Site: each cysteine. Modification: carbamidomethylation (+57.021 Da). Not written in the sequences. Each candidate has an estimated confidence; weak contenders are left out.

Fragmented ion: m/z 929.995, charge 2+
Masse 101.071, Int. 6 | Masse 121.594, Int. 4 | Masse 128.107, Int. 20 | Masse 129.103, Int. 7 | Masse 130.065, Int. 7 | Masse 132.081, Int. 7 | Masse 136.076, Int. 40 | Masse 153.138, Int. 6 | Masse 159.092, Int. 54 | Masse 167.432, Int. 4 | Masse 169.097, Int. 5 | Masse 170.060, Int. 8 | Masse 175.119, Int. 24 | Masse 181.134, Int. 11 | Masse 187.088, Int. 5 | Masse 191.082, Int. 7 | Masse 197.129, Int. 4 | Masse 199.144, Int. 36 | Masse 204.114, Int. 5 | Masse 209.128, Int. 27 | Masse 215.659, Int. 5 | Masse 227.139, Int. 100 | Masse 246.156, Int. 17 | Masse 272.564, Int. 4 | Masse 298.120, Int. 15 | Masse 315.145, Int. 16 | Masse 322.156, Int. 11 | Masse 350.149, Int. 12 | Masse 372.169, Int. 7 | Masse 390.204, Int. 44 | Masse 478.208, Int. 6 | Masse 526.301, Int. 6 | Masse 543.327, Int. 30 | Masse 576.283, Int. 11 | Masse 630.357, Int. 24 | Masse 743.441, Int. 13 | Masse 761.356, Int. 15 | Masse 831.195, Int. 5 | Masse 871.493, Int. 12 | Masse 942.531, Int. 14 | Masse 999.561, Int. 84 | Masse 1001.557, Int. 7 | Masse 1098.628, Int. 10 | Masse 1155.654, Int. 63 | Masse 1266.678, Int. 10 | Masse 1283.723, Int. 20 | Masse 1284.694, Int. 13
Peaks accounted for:
175.119 y1
246.156 y2
543.327 y5
630.357 y6
743.441 y7
871.493 y8
942.531 y9
999.561 y10
1098.628 y11
1155.654 y12
1283.723 y13
227.139 b2
390.204 b3
576.283 b4
761.356 b6
526.301 y5-NH3
1266.678 y13-NH3
209.128 b2-H2O
128.107 a1
199.144 a2
315.145 internal WQ
322.156 internal YW-CO
350.149 internal YW
372.169 internal WQG
478.208 internal YWQ
101.071 Q immonium
136.076 Y immonium
159.092 W immonium
Sequence: (+42.01)-LAYWQGVGAQLSPTVAR (confidence 85%)
Molecular formula: C85H131N23O24
Calculated monoisotopic mass: 1857.9737 Da
Bond coverage: 13 of 16
Protein: Small ribosomal subunit protein bS16 (rpsP, Q0KD81)
Neutral mass: 1857.975 Da

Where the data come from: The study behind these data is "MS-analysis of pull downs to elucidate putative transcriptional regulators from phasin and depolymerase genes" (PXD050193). This one is from Cupriavidus necator H16. Experimental condition: strain: Re2058/pCB113 (derived from H16); material: promoter pull-down eluate from crude protein extract; medium: mineral salts medium with canola oil and urea; treatment: promoter DNA pull-down. Protein cleavage by trypsin. Note that the instrument was Q Exactive HF. Where isotope peaks gave a fragment's charge, it was converted to its singly charged m/z.